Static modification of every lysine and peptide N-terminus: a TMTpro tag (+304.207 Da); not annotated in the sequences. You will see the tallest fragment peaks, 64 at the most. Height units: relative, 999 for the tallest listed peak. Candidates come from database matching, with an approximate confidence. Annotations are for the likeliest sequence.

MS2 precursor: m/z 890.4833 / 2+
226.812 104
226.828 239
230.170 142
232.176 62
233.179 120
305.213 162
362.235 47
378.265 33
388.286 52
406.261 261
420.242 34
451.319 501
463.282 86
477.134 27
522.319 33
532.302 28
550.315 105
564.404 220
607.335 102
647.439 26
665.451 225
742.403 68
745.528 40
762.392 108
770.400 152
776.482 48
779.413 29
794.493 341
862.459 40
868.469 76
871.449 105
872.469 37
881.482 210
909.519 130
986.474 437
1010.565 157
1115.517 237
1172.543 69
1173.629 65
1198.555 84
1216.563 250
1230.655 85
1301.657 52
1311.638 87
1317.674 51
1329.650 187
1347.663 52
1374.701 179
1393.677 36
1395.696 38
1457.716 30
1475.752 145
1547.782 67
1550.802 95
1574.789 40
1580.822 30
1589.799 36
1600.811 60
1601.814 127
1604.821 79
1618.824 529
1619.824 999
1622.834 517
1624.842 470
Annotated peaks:
tag ion: 305.213
a1: 378.265
b1: 406.261
y1: 451.319
b2: 463.282
a3: 522.319
b3-H2O: 532.302
b3: 550.315
y2: 564.404
b4: 607.335
y3-H2O: 647.439
y3: 665.451
a5: 742.403
b5: 770.400
y4-H2O: 776.482
y4: 794.493
b6: 871.449
precursor-H2O²⁺: 881.482
y5: 909.519
b7: 986.474
y6: 1010.565
b8: 1115.517
y7: 1173.629
b9-H2O: 1198.555
b9: 1216.563
y8: 1230.655
a10: 1301.657
b10-H2O: 1311.638
y9: 1317.674
b10: 1329.650
y10: 1374.701
Call: TGSGYTDETLK
Reliability: firm
Modified residues: only the fixed ones | Chemical formula: C65[13C]14H128N14[15N]4O27 | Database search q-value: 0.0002 | Protein match: beta-lactamase (Bd3212, Q6MIE8) | Residues: 231-241 | Order not shown by the fragments: none

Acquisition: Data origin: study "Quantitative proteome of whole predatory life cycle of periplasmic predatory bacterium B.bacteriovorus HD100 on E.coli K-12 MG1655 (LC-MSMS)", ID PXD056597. Sample: Bdellovibrio bacteriovorus HD100. The sample: strain: HD100 and K-12 MG1655; material: cell pellet; genotype: wild type; medium: Ca/HEPES buffer. The proteins underwent trypsin digestion. Analysis was carried out on Orbitrap Fusion Lumos.